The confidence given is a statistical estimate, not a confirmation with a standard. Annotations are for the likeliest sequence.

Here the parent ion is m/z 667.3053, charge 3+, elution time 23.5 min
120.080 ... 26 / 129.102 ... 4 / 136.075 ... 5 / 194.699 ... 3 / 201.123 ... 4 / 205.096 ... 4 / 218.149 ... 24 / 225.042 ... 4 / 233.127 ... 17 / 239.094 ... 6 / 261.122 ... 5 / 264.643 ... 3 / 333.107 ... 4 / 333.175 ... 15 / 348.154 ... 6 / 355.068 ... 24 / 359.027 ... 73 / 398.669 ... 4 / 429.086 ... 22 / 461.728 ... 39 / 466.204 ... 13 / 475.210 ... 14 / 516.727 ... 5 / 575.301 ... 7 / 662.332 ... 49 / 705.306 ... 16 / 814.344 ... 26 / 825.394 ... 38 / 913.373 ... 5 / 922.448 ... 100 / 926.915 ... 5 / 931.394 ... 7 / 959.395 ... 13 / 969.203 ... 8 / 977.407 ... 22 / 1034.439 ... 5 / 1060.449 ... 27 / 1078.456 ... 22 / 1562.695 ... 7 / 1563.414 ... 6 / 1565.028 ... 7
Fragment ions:
  120.080 immonium F
  129.102 y1-H2O+
  136.075 immonium Y
  201.123 y2-NH3+
  205.096 b2+
  218.149 y2+
  233.127 internal PY-CO
  261.122 internal PY
  333.175 y3+
  348.154 internal PYS
  398.669 b9-H2O++
  461.728 y8++
  575.301 y5+
  662.332 y6+
  705.306 internal PYSLED
  814.344 b9+
  825.394 y7+
  922.448 y8+
  926.915 y18++
  959.395 b10-H2O+
  977.407 b10+
  1060.449 b11-H2O+
  1078.456 b11+
Call: FGTAGHAGDYTPYSLEDAK, almost certain, 99%
PTMs: none
Elemental formula: C89H126N22O31
Cleavages seen: 10 of 18
Source protein: fructose-bisphosphate aldolase (SS50377_10475, V6M755)
Measured neutral mass: 1998.894 Da
Order taken from the database: T3-D9, L15-E16, A18-K19

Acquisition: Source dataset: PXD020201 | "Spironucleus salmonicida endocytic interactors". Origin (species): Spironucleus salmonicida. Experimental condition: extract: native anti-HA co-immunoprecipitation eluate. Proteins were proteolysed with trypsin. Instrument: Orbitrap Fusion Lumos.